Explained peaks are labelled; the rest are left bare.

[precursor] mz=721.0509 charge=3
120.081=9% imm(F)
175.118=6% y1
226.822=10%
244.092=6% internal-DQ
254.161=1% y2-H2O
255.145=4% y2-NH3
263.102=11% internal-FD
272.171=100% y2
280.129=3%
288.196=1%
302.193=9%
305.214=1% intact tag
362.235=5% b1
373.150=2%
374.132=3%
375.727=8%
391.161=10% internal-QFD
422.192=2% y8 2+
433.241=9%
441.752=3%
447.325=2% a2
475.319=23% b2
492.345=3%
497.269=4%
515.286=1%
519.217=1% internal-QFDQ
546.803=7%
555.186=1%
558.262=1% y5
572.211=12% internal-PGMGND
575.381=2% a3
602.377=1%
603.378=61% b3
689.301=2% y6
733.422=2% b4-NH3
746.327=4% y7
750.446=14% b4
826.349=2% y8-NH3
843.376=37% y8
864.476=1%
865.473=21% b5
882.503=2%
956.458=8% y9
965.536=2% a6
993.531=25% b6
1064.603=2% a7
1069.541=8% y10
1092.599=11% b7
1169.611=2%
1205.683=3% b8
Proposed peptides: {"[TMTpro]-GLQFDQVILPGMGNDPR": "99%"}
PTMs: a TMTpro tag on the N-terminus; Calculated monoisotopic mass: 2160.1322 Da; Error: -0.6 ppm; Matched intensity: 85%; Cleavages seen: 14 of 16; Neutral mass: 2160.131 Da

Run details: Species: Bdellovibrio bacteriovorus HD100. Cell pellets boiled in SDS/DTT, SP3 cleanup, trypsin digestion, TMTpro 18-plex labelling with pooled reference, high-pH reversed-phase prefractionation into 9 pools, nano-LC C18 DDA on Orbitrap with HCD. Protein cleavage by trypsin. Data acquired on Orbitrap Fusion Lumos.